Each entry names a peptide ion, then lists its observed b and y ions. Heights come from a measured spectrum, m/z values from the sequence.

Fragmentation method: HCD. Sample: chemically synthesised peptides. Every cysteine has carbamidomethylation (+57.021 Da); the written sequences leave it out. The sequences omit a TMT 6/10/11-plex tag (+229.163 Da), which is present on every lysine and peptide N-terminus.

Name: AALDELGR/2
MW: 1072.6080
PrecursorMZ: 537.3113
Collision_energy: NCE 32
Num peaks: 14
175.119 350 y_1
232.140 50 y_2
301.207 220 b_1
345.224 480 y_3
372.244 160 b_2
474.267 789 y_4
485.328 130 b_3
589.294 50 y_5
600.355 999 b_4
702.378 100 y_6
729.398 789 b_5
773.415 240 y_7
842.482 260 b_6
899.504 250 b_7

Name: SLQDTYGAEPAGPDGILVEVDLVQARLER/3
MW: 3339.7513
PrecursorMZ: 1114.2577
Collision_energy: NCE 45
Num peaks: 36
175.119 360 y_1
304.162 30 y_2
317.202 509 b_1
322.696 10 y_5 2+
386.725 10 y_6 2+
417.246 100 y_3
430.286 360 b_2
436.259 30 y_7 2+
492.801 200 y_8 2+
550.315 20 y_9 2+
558.345 310 b_3
573.347 10 y_4
599.849 30 y_10 2+
644.384 30 y_5
664.370 10 y_11 2+
673.372 999 b_4
713.904 20 y_12 2+
770.446 20 y_13 2+
772.442 20 y_6
774.419 470 b_5
855.499 90 y_15 2+
871.511 20 y_7
937.483 230 b_6
984.595 90 y_8
994.504 450 b_7
1025.568 20 y_19 2+
1065.541 310 b_8
1074.095 10 y_20 2+
1099.622 20 y_9
1194.584 300 b_9
1198.690 30 y_10
1291.637 10 b_10
1327.733 20 y_11
1334.701 10 y_25 2+
1362.674 30 b_11
1426.801 20 y_12

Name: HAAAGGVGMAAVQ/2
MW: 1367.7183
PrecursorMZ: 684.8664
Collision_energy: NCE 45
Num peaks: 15
147.076 470 y_1
246.145 110 y_2
347.695 999 b_6 2+
367.229 340 b_1
397.230 180 b_7 2+
425.740 450 b_8 2+
438.266 320 b_2
509.303 280 b_3
580.340 180 b_4
637.362 150 b_5
694.383 769 b_6
793.452 140 b_7
850.473 569 b_8
981.514 50 b_9
1052.551 10 b_10

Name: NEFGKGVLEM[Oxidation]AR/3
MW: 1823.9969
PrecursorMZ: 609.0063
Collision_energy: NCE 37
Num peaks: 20
175.119 506 y_1
246.156 160 y_2
344.213 213 b_1
393.191 67 y_3
473.256 320 b_2
517.805 200 b_5 2+
522.234 13 y_4
546.316 346 b_6 2+
574.837 13 y_8 2+
595.850 799 b_7 2+
620.324 107 b_3
635.318 40 y_5
652.392 626 b_8 2+
676.882 80 y_10 2+
716.914 999 b_9 2+
734.387 13 y_6
741.403 27 y_11 2+
790.431 107 b_10 2+
791.408 40 y_7
825.950 107 b_11 2+

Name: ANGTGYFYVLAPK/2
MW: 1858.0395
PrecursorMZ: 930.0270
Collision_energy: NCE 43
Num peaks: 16
301.207 240 b_1
376.276 360 y_1
415.250 190 b_2
472.272 130 b_3
473.328 999 y_2
544.366 160 y_3
573.319 140 b_4
630.341 300 b_5
657.450 50 y_4
756.518 20 y_5
793.404 400 b_6
940.473 360 b_7
1103.536 230 b_8
1202.604 100 b_9
1315.688 30 b_10
1386.725 10 b_11

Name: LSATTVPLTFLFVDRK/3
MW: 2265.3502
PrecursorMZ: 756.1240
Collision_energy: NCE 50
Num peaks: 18
266.692 170 y_2 2+
324.206 20 y_3 2+
343.254 749 b_1
376.276 559 y_1
430.286 859 b_2
501.323 719 b_3
532.377 420 y_2
602.371 929 b_4
647.404 60 y_3
684.416 50 y_9 2+
703.419 999 b_5
746.472 50 y_4
802.487 390 b_6
893.541 90 y_5
1006.625 70 y_6
1153.693 60 y_7
1254.741 50 y_8
1464.878 100 y_10